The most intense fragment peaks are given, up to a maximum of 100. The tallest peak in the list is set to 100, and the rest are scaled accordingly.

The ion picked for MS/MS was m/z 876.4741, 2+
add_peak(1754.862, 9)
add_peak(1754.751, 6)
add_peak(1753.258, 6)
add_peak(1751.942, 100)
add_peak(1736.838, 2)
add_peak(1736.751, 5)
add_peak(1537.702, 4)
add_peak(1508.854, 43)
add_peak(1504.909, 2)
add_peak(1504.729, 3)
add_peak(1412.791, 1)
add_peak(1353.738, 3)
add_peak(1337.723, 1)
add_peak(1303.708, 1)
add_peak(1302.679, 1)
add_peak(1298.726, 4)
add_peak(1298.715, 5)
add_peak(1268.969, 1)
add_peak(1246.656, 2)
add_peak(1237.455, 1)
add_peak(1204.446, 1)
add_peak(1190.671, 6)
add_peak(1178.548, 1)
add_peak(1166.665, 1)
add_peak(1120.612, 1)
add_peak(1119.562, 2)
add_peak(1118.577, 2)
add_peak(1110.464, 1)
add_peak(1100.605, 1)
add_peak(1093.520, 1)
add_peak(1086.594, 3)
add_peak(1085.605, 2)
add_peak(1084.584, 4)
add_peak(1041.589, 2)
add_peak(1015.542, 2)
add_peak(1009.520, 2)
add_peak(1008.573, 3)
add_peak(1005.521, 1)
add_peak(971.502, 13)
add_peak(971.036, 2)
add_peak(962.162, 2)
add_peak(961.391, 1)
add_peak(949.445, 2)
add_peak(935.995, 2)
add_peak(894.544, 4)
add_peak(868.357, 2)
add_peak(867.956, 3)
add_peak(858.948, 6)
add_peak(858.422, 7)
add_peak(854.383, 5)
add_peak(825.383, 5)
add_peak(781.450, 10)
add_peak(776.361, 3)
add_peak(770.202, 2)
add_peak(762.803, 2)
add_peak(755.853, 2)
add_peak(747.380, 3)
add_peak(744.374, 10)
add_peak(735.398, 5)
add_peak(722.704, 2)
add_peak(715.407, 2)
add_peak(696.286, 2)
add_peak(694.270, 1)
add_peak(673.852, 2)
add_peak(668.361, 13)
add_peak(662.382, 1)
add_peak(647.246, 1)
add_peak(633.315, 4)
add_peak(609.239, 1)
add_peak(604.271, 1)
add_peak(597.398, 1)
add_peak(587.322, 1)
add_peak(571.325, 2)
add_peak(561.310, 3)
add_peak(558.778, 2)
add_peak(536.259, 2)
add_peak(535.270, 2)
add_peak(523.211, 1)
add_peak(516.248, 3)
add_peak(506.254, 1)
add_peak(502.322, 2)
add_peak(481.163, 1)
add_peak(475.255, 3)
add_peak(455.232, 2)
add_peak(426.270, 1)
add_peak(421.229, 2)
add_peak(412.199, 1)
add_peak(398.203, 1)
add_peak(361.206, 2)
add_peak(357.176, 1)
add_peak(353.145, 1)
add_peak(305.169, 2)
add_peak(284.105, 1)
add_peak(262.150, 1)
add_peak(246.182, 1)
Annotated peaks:
| m/z | ion |
|---|---|
| 744.37 | y_6 |
| 858.42 | y_7 +N |
| 971.50 | y_8 +L |
| 1084.58 | y_9 +I |
| 1298.72 | y_10 +K[hydroxyisobutyryl] |
| 1508.85 | y_12 +PL |
| 668.36 | b_5 |
| 781.45 | b_6 +I |
| 1008.57 | b_8 +LN |
| 673.85 | b_11-NH3++ |
| 867.96 | p-NH3++ |
| 1751.94 | p |
Sequences that fit:
1) DQPLK[hydroxyisobutyryl]ILNPEEIEK | 40%
2) something else | 60%
Neutral mass: 1750.934 Da

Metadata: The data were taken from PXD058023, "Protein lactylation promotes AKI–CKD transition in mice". This sample is of Mus musculus origin. Recorded for this sample: material: kidney. The peptides result from digestion with trypsin. Mass spectrometer: timsTOF Pro. Processing: isotope clusters collapsed and converted to charge 1; other peaks left as measured.